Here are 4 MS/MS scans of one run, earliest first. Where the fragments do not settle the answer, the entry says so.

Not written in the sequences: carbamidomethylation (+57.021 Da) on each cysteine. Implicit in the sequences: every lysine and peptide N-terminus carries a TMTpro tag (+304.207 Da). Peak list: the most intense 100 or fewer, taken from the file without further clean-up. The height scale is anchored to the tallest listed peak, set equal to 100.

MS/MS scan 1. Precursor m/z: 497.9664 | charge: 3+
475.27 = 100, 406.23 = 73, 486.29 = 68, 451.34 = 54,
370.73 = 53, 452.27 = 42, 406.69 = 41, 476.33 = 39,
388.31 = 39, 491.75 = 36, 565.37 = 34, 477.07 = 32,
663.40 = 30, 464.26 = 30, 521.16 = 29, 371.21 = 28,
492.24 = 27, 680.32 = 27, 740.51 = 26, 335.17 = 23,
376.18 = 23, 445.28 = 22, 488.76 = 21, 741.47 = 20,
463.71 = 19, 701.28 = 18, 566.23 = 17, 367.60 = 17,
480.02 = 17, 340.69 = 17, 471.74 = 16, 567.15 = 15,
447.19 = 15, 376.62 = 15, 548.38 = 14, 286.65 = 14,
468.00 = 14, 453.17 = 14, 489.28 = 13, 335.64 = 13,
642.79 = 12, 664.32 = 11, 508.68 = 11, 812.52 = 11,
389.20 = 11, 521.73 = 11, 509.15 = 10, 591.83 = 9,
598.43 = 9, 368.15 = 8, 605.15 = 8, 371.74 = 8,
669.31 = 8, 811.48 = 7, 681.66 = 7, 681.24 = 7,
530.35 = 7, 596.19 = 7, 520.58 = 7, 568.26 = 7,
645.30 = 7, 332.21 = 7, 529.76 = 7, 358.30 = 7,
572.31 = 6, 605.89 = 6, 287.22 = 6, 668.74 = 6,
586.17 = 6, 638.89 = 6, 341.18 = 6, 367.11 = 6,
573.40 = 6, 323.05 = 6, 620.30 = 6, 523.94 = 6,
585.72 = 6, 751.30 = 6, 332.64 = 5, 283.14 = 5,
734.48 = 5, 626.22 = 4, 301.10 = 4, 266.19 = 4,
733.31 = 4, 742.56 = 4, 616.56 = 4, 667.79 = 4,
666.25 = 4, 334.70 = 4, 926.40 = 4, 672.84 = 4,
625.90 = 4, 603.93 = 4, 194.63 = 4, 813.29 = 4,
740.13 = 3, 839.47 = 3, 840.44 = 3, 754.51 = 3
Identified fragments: 451.34 -> y1 | 565.37 -> y2 | 680.32 -> y3 | 340.69 -> y3++ | 376.18 -> y4++ | 508.68 -> y7++ | 475.27 -> b2 | 572.31 -> b3 | 335.17 -> b4++ | 740.51 -> b5 | 370.73 -> b5++ | 811.48 -> b6 | 406.23 -> b6++ | 464.26 -> b7++ | 548.38 -> y2-NH3 | 663.40 -> y3-NH3 | 491.75 -> prec-H2O+++ | 476.33 -> b2 M+1 | 566.23 -> y2 M+1 | 664.32 -> y3-NH3 M+1 | 681.24 -> y3 M+1
Peptide: GLPPAADNK as its M+1 isotope (0.90)
Elemental formula: C54[13C]14H113N13[15N]4O19
Calculated mass: 1489.8750 Da
Backbone bonds with an ion: 7 of 8
Precursor neutral mass: 1490.877 Da (M+1 peak)
Order not fixed by the main ion series: G1-L2

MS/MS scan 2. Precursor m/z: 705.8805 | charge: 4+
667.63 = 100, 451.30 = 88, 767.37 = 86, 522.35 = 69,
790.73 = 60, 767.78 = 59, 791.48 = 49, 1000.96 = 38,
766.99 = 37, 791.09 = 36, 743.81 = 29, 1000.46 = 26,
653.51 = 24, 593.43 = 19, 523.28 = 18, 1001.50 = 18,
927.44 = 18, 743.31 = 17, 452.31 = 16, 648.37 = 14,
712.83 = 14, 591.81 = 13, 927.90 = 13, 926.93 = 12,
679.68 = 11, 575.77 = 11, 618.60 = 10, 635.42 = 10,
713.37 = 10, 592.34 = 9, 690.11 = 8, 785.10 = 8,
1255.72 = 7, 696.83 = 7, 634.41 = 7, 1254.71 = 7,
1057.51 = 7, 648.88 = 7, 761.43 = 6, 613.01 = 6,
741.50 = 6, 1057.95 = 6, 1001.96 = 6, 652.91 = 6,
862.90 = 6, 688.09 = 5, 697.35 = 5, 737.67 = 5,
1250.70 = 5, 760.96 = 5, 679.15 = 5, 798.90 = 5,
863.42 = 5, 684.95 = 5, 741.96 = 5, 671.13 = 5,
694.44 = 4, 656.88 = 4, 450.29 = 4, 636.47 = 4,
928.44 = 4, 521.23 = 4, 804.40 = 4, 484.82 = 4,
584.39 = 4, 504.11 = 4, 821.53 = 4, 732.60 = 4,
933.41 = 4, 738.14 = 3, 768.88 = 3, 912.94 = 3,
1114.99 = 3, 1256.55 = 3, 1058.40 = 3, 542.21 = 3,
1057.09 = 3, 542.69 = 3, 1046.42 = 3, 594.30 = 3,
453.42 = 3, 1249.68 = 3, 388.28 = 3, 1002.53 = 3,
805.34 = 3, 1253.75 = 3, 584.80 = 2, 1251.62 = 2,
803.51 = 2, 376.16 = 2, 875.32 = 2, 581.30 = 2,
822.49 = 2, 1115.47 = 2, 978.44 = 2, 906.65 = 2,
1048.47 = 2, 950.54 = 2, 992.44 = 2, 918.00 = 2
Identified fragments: no ion series assigned
Peptide: unidentified
Precursor neutral mass: 2819.493 Da

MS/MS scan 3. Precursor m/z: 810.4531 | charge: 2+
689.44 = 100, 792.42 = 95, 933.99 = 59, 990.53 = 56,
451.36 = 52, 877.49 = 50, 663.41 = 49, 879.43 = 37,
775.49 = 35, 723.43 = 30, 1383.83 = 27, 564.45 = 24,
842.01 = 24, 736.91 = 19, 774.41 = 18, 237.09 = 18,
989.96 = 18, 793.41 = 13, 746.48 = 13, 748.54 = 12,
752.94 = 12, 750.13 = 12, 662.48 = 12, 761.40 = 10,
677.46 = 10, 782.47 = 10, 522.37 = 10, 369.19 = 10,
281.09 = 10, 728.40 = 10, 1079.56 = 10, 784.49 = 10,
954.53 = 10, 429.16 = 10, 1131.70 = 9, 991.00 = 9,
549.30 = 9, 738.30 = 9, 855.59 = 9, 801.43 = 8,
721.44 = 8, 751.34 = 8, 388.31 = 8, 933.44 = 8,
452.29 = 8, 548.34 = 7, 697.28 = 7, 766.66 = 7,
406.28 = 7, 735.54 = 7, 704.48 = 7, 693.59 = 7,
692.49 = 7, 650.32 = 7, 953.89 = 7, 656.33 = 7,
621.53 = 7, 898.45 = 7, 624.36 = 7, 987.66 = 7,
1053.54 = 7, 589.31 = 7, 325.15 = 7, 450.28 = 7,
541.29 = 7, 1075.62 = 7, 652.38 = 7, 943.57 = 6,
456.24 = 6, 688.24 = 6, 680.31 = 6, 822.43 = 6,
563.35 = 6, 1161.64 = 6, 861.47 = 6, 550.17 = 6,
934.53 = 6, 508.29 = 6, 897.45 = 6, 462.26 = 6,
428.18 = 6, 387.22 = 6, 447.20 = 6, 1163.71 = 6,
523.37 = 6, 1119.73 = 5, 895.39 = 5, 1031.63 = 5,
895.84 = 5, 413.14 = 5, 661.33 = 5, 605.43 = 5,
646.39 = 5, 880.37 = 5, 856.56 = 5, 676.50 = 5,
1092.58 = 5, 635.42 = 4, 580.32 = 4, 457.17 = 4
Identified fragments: no ion series assigned
Peptide: not identified
Precursor neutral mass: 1618.892 Da

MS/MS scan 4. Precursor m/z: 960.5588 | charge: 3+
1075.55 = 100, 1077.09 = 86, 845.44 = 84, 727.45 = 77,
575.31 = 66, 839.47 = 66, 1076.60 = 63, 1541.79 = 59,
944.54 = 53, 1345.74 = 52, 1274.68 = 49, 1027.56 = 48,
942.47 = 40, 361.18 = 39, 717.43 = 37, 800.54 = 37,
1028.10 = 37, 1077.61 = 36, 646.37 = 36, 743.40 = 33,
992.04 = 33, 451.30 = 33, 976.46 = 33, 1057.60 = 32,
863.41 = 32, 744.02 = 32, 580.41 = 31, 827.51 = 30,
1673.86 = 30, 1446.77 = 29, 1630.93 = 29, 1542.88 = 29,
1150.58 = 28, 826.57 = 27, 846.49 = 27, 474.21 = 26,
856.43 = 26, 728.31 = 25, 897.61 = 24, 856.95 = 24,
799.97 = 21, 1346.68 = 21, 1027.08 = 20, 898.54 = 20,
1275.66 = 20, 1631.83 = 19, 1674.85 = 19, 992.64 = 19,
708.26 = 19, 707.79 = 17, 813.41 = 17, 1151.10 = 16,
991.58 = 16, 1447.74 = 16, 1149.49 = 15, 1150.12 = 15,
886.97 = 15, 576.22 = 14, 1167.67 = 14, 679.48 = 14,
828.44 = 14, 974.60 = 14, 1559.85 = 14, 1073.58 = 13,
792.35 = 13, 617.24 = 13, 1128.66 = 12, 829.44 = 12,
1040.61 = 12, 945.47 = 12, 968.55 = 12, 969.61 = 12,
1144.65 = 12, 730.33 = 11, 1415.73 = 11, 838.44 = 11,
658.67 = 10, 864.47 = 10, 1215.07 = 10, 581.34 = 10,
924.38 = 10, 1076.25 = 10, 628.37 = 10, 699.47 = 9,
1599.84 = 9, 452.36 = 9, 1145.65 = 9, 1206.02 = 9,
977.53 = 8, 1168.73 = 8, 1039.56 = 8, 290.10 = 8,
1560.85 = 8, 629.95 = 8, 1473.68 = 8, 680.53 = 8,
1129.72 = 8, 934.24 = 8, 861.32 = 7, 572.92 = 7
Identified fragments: no ion series assigned
Peptide: no peptide assigned
Precursor neutral mass: 2878.655 Da

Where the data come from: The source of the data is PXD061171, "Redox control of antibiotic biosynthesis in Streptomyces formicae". In terms of species, the sample is from Streptomyces formicae. The sample: material: whole-cell biomass; medium: SFM agar; time: 5 days growth. The digestion used trypsin. Fragment spectra were generated by CID and measured on Orbitrap Eclipse. Fragment tolerance: 0.5 m/z.